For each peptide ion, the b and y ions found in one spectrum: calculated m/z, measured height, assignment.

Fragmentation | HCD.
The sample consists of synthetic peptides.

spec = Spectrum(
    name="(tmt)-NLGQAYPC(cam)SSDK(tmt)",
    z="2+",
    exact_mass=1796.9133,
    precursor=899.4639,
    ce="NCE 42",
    productMz=np.array([344.213, 376.276, 457.297, 461.729, 491.303, 514.319, 578.335, 642.377, 665.367, 713.414, 825.397, 876.478, 922.450, 1085.513, 1156.551]),
    I=np.array([100, 85, 31, 1, 11, 41, 12, 73, 12, 43, 6, 12, 35, 3, 2]),
    label=["b1+", "y1+", "b2+", "y6++", "y2+", "b3+", "y3+", "b4+", "y4+", "b5+", "y5+", "b6+", "y6+", "y7+", "y8+"]
)

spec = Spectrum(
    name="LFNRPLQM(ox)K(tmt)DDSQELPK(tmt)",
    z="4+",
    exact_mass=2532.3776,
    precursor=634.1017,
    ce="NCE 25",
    productMz=np.array([237.168, 261.160, 293.710, 376.276, 435.253, 473.328, 531.304, 535.287, 564.298, 586.413, 598.322, 606.984, 649.998, 687.400, 687.693, 715.455, 741.441, 744.913, 758.416, 759.432, 802.427, 807.438, 845.943, 869.499, 909.972, 974.493, 1031.035]),
    I=np.array([28, 3, 3, 6, 1, 100, 2, 1, 2, 6, 2, 5, 28, 2, 11, 3, 1, 2, 5, 2, 6, 1, 5, 1, 7, 43, 14]),
    label=["y2++", "b2+", "y3++", "y1+", "b7++", "y2+", "b4+", "b11+++", "b12+++", "y3+", "y11+++", "b13+++", "b14+++", "b9++", "b15+++", "y4+", "b6+", "b10++", "y15+++", "y9++", "b11++", "y16+++", "b12++", "b7+", "b13++", "b14++", "b15++"]
)

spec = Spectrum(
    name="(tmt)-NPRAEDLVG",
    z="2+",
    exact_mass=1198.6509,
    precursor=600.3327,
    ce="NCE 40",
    productMz=np.array([175.108, 344.213, 399.227, 456.740, 513.282, 562.817, 856.452, 912.474, 1025.558]),
    I=np.array([4, 13, 9, 100, 13, 6, 5, 9, 3]),
    label=["y2+", "b1+", "b5++", "b6++", "b7++", "b8++", "y8+", "b6+", "b7+"]
)

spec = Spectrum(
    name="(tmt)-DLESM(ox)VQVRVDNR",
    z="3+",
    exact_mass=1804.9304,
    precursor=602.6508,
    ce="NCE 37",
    productMz=np.array([175.119, 289.162, 345.197, 379.717, 404.189, 458.281, 493.281, 503.257, 587.324, 674.356, 731.378, 759.395, 816.417, 821.391, 920.460, 1048.518]),
    I=np.array([16, 100, 11, 1, 3, 9, 4, 5, 14, 13, 2, 15, 2, 5, 1, 2]),
    label=["y1+", "y2+", "b1+", "y6++", "y3+", "b2+", "y8++", "y4+", "b3+", "b4+", "y12++", "b11++", "b12++", "b5+", "b6+", "b7+"]
)

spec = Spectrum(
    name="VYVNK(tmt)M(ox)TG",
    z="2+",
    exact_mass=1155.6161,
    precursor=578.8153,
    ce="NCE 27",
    productMz=np.array([177.087, 263.139, 324.122, 362.207, 417.258, 447.749, 490.775, 529.281, 541.299, 681.380, 795.423, 833.508, 894.492]),
    I=np.array([6, 100, 12, 17, 13, 47, 14, 21, 9, 20, 62, 21, 48]),
    label=["y2+", "b2+", "y3+", "b3+", "b5++", "y6++", "b6++", "y7++", "b7++", "y4+", "y5+", "b5+", "y6+"]
)

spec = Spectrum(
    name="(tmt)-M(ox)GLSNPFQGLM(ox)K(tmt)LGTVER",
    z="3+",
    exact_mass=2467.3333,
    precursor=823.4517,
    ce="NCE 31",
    productMz=np.array([175.119, 304.162, 377.206, 403.230, 516.324, 547.311, 561.299, 634.343, 674.383, 674.895, 738.924, 748.386, 812.458, 860.984, 897.986, 918.006, 954.528, 961.522, 992.507, 1018.064, 1031.641, 1046.575, 1083.097, 1120.566, 1147.618, 1177.587, 1348.782]),
    I=np.array([100, 8, 33, 8, 17, 25, 42, 17, 17, 17, 8, 100, 8, 50, 8, 17, 17, 17, 17, 8, 8, 67, 17, 25, 42, 8, 17]),
    label=["y1+", "y2+", "b1+", "y3+", "y7++", "b3+", "y5+", "b4+", "y6+", "y10++", "y11++", "b5+", "y12++", "y13++", "b12++", "y14++", "b13++", "y15++", "b7+", "y16++", "y7+", "y17++", "b16++", "b8+", "b17++", "b9+", "y10+"]
)

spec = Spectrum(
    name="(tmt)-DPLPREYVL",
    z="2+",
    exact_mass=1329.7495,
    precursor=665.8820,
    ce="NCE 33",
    productMz=np.array([132.102, 231.170, 345.197, 404.748, 442.250, 469.269, 550.801, 555.334, 600.335, 776.430, 986.567]),
    I=np.array([1, 4, 100, 7, 1, 6, 8, 15, 16, 4, 44]),
    label=["y1+", "y2+", "b1+", "b5++", "b2+", "b6++", "b7++", "b3+", "b8++", "y6+", "y8+"]
)